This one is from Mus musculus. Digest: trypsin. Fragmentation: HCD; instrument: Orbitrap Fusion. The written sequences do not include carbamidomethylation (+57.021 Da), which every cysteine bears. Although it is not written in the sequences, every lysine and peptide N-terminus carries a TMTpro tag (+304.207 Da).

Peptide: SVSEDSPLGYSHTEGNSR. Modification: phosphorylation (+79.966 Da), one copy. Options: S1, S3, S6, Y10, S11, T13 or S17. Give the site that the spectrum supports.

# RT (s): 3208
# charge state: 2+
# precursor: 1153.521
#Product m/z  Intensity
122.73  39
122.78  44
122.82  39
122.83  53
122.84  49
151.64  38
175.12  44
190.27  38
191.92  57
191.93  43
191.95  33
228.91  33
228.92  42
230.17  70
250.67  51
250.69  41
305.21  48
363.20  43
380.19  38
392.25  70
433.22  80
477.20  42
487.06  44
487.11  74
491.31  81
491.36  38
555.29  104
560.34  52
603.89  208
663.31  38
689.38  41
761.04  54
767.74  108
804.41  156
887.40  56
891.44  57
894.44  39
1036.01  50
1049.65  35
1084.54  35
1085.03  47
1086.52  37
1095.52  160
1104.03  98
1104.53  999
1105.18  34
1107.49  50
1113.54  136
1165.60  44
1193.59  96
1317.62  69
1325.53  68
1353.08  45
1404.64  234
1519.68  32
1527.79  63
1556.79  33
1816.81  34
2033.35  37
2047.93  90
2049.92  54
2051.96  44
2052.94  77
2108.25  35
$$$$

The observation of b1 at 392.25 and b2 at 491.31 is consistent with S3 and inconsistent with S1. There is a fit between y13 at 1404.64 and y14 at 1519.68 and S3, and none between y13 at 1404.64 and y14 at 1519.68 and S6. Supporting ion data: y10 at 1107.49, y12 at 1317.62 and y13 at 1404.64. Fit: S3, not Y10. So it is S3: SVS[Phospho]EDSPLGYSHTEGNSR.

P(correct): 0.99
Fragment assignments:
y1: 175.12
cleaved tag: 305.21
b1: 392.25
y4: 433.22
b2: 491.31
b3-H3PO4: 560.34
y6: 663.31
b4-H3PO4: 689.38
b5-H3PO4: 804.41
y8: 887.40
b6-H3PO4: 891.44
parent-H3PO4^2+: 1104.53
y10: 1107.49
y12: 1317.62
y13: 1404.64
y14: 1519.68
y17-H3PO4: 1816.81